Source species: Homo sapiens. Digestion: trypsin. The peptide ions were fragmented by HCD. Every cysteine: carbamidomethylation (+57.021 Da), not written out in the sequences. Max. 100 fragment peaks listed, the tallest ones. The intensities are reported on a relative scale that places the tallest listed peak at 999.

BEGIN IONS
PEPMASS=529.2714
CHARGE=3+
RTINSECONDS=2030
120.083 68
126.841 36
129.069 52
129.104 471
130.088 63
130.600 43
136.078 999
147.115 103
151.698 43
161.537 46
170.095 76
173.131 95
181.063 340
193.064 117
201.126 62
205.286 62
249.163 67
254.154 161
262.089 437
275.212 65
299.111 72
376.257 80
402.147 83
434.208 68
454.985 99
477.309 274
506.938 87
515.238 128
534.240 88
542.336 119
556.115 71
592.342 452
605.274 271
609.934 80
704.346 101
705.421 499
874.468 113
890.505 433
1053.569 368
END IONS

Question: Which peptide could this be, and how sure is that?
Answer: NM(ox)ASLYGQLDTTKK (99%)

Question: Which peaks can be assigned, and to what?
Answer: 136.078 is imm. Y | 705.421 is y(6) | 129.104 is y(1)-H2O | 592.342 is y(5) | 262.089 is b(2) | 890.505 is y(8) | 1053.569 is y(9) | 477.309 is y(4) | 515.238 is b(5)-H2O | 147.115 is y(1) | 173.131 is int SL-CO | 402.147 is b(4)-H2O | 376.257 is y(3) | 275.212 is y(2) | 130.088 is y(1)-NH3 | 201.126 is int SL